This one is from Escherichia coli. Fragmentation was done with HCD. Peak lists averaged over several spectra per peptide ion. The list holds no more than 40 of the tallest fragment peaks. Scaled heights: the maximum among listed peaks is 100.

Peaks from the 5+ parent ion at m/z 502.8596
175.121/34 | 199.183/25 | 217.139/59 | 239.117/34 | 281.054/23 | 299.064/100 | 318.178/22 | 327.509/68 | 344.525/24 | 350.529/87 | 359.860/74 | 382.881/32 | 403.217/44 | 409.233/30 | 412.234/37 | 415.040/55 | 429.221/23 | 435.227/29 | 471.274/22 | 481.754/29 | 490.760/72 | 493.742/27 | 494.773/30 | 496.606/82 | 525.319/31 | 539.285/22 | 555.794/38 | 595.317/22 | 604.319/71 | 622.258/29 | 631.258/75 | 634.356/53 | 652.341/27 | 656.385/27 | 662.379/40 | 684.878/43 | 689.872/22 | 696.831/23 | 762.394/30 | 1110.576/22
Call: HTTVHTRFPPEPN[+0.9840]GYLHIGHAK - fairly confident
PTMs: deamidation on N13
Molecular formula: C114H168N34O31
Matched intensity: 39%
Protein match: Glutamine--tRNA ligase (glnS, P00962)
Location: 25-46
Protein's organism: Escherichia coli
Annotated peaks:
239.117: b2
327.509: b8^3+
359.860: b9^3+
403.217: y11^3+
412.234: y4
435.227: b11^3+
481.754: b8-18^2+
490.760: b8^2+
525.319: y5
539.285: b9^2+
555.794: y10^2+
604.319: y11^2+
652.341: b11^2+
662.379: y6
1110.576: y10